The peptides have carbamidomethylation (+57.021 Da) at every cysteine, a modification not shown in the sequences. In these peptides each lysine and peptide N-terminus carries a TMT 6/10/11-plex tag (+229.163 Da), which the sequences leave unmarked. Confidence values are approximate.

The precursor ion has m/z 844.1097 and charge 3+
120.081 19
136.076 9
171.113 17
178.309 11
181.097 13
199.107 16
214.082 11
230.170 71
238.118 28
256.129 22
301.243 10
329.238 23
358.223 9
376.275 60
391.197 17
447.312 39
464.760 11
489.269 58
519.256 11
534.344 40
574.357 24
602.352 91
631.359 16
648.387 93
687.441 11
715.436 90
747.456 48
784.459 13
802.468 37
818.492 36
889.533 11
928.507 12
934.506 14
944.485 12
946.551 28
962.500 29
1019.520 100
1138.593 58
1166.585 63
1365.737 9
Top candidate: VCLISCGFPTGYGAAVNSAK (0.99)
Mods: only the fixed ones
Error: -2.1 ppm
Share of listed intensity explained: 93%
Cleavages seen: 16 of 19
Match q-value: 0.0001
Taxon: Mus musculus
Fragment ions: 120.081 immonium F, 136.076 immonium Y, 171.113 AV internal, 181.097 PT-H2O internal, 199.107 PT internal, 230.170 whole tag, 238.118 PTG-H2O internal, 256.129 PTG internal, 301.243 a1, 329.238 b1, 376.275 y1, 447.312 y2, 489.269 b2, 534.344 y3, 574.357 a3, 602.352 b3, 631.359 y4-NH3, 648.387 y4, 687.441 a4, 715.436 b4, 747.456 y5, 784.459 b5-H2O, 802.468 b5, 818.492 y6, 889.533 y7, 934.506 a6, 944.485 b6-H2O, 946.551 y8, 962.500 b6, 1019.520 b7, 1138.593 a8, 1166.585 b8

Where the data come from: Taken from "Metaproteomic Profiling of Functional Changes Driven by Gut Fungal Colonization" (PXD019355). The sample was obtained from Mus musculus. Experimental condition: material: jejunal tissue. Digestion of the proteins employed trypsin. The mass spectrometer used was Orbitrap Fusion Lumos, with HCD as the fragmentation method.